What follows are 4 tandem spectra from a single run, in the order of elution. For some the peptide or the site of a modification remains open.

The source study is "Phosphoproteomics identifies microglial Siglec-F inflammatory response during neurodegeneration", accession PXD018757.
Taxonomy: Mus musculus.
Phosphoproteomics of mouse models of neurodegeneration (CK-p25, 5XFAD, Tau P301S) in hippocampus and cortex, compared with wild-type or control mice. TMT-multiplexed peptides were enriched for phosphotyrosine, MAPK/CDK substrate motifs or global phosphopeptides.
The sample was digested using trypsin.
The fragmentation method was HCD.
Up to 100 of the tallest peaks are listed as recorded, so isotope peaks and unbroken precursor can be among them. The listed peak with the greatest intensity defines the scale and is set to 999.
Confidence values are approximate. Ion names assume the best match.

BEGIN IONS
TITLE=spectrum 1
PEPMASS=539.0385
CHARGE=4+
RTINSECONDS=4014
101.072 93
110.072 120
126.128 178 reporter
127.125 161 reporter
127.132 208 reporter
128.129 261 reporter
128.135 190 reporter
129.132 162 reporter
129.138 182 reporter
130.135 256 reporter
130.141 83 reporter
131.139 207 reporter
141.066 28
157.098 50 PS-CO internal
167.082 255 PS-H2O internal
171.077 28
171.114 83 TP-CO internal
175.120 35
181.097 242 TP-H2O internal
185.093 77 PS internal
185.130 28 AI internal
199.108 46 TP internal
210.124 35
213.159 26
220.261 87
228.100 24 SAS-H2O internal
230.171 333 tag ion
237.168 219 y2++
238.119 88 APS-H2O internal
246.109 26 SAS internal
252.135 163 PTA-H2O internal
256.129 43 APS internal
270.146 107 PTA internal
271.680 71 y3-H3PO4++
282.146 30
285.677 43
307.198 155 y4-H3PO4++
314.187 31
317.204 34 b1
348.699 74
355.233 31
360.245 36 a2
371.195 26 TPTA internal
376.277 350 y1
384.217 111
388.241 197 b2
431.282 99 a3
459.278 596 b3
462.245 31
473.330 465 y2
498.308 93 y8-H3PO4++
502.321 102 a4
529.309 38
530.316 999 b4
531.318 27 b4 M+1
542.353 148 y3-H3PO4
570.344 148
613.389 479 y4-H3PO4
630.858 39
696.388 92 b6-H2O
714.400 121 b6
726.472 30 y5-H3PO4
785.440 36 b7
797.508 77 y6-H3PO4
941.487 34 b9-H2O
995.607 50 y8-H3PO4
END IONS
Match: [TMT6plex]-SAAAPSASSTPTAIAS[Phospho]PK[TMT6plex], 0.99
Calculated monoisotopic mass: 2152.1183 Da | Bonds covered: 8 of 17 | Stretches of unproven order: P5-S6, S8-S16

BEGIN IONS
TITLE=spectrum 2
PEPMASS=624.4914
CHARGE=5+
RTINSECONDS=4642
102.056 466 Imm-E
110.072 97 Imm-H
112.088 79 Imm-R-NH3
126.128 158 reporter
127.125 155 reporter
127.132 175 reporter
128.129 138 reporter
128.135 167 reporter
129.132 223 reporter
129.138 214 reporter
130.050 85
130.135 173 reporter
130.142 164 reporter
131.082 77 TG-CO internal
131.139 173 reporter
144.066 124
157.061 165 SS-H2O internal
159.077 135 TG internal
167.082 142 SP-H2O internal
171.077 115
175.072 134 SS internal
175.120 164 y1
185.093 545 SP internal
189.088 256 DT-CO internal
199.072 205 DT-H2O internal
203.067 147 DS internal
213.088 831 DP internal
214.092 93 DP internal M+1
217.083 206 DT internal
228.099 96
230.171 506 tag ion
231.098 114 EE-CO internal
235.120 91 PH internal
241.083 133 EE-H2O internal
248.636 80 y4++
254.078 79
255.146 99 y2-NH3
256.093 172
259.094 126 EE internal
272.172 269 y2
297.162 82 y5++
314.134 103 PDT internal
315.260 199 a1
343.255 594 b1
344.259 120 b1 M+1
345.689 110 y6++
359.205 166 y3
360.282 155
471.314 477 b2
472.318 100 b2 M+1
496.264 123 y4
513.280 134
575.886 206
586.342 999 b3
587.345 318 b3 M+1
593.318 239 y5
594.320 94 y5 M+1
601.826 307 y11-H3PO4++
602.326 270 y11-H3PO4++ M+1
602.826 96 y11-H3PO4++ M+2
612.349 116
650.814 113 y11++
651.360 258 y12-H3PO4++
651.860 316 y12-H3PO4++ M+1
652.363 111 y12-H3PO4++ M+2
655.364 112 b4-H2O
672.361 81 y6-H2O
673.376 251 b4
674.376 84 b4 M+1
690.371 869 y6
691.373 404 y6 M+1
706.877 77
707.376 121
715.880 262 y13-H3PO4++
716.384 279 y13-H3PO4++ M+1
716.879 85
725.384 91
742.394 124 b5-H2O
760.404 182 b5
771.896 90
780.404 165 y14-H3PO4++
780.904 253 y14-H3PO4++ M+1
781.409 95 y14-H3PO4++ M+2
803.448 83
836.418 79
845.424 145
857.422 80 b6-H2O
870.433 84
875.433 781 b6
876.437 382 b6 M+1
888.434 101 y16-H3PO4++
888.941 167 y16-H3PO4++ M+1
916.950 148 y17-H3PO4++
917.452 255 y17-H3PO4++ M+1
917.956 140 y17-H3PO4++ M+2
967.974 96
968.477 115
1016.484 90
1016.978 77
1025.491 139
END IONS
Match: [TMT6plex]-LQDSSDPDTGSEEEVSSRLS[Phospho]PPHSPR, 0.95
Calculated monoisotopic mass: 3117.4091 Da | Bonds covered: 13 of 25 | Stretches of unproven order: P7-V15, S16-S20

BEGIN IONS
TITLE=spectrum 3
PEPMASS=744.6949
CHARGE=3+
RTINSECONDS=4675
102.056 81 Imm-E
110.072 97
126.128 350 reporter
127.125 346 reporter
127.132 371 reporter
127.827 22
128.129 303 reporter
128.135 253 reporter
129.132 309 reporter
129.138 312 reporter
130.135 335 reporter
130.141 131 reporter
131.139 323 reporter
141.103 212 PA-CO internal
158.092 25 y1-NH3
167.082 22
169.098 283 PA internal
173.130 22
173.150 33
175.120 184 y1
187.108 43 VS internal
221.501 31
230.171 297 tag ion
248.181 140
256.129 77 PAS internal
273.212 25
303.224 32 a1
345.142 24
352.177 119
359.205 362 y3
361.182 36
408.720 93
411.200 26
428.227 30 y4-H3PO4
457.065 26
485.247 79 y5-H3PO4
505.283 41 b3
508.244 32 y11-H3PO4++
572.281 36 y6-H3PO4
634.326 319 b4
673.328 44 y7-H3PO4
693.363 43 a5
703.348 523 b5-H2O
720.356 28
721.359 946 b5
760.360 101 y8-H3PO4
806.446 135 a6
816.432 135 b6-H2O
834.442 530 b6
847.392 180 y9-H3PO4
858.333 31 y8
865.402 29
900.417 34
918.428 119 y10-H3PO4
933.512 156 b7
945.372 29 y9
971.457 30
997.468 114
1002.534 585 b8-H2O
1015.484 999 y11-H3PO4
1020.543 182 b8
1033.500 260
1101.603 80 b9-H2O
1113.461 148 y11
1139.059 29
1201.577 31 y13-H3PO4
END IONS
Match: [TMT6plex]-TSSESIVSVPASSTSGS[Phospho]PSR, 0.99
Calculated monoisotopic mass: 2231.0521 Da | Bonds covered: 11 of 19 | Stretches of unproven order: T1-S3, P10-A11, S13-S17, P18-S19

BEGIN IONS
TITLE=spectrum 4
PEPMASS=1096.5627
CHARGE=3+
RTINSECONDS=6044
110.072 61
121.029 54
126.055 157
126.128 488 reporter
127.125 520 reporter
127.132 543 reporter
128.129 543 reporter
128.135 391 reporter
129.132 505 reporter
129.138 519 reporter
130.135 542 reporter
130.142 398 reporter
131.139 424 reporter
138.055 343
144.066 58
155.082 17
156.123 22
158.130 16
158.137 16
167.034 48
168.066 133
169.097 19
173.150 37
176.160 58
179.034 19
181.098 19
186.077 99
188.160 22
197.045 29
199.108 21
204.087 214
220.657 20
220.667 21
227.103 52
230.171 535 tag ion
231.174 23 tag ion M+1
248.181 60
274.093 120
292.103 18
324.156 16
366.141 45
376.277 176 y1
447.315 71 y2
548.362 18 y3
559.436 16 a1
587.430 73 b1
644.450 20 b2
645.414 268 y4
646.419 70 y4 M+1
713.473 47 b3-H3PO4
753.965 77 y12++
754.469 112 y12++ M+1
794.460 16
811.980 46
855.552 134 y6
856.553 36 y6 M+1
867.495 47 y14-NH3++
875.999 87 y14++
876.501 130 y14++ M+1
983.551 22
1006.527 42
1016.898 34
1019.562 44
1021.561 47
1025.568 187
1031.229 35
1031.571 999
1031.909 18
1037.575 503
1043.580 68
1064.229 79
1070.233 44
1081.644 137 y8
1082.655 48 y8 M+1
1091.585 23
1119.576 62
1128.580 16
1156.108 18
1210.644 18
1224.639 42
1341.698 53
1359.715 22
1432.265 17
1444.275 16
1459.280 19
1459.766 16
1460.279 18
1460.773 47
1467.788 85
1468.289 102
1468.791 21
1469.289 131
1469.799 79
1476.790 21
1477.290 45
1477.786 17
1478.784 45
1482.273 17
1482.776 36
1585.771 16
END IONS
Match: [TMT6plex]-K[TMT6plex]GS[Phospho]SEES[Phospho]VDEDRGLVPEPLPTAK[TMT6plex], 0.70; else [TMT6plex]-K[TMT6plex]GSS[Phospho]EES[Phospho]VDEDRGLVPEPLPTAK[TMT6plex], 0.20; else [TMT6plex]-K[TMT6plex]GS[Phospho]S[Phospho]EESVDEDRGLVPEPLPTAK[TMT6plex], 0.10
The fragments leave the site open.